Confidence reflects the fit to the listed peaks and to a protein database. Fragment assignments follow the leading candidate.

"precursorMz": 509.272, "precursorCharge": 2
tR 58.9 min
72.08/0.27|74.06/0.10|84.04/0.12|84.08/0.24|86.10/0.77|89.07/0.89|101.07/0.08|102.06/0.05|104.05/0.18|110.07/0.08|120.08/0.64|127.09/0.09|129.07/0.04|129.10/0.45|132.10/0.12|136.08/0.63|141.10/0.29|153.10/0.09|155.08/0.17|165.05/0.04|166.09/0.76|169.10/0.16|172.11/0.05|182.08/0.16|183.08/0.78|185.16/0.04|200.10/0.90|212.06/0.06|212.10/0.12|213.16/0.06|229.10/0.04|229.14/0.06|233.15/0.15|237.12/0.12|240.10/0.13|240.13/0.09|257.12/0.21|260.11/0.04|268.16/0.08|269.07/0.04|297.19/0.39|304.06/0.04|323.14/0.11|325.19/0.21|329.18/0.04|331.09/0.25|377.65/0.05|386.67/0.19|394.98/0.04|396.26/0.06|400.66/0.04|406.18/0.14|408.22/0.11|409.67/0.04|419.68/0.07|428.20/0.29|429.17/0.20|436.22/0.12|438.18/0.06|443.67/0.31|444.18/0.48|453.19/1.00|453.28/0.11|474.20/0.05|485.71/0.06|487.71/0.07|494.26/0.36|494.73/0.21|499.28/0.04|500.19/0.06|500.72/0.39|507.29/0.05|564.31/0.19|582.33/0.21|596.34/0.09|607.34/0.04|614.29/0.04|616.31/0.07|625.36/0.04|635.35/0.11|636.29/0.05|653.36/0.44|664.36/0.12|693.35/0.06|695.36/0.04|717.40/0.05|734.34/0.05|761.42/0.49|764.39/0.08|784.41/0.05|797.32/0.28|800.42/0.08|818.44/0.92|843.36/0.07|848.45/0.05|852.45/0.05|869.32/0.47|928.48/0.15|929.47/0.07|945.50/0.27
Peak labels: 166.09 (y1), 237.12 (y2), 494.26 (y4), 607.34 (y5), 664.36 (y6), 761.42 (y7), 818.44 (y8), 200.10 (b2), 257.12 (b3), 852.45 (b9), 800.42 (y8-H2O), 928.48 (y9-H2O), 929.47 (y9-NH3), 183.08 (b2-NH3), 240.10 (b3-NH3), 635.35 (b7-NH3), 764.39 (b8-NH3), 172.11 (a2), 212.10 (GPG internal), 268.16 (PGL internal), 325.19 (GPGL internal), 329.18 (KEA internal), 396.26 (PGLK internal), 596.34 (PGLKEA internal), 84.04 (imm. E-H2O), 84.08 (imm. K-NH3), 86.10 (imm. L/I), 101.07 (imm. Q), 102.06 (imm. E), 120.08 (imm. F)
Likeliest peptide: AQGPGLKEAF (99%)
Modified residues: none
Formula: C46H72N12O14
Theoretical neutral mass: 1016.5291 Da
Backbone bonds with an ion: 7 of 9
From protein: Filamin-B (FLNB, O75369)
Position in protein: 1333-1342

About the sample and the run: The sample was prepared from Homo sapiens. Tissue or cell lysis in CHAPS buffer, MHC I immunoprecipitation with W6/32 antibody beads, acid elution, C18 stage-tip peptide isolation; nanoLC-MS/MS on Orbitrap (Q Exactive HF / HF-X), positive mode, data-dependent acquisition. Experimental condition: extract: MHC class I immunoprecipitated peptides. The analysis was done without digesting the sample with a protease.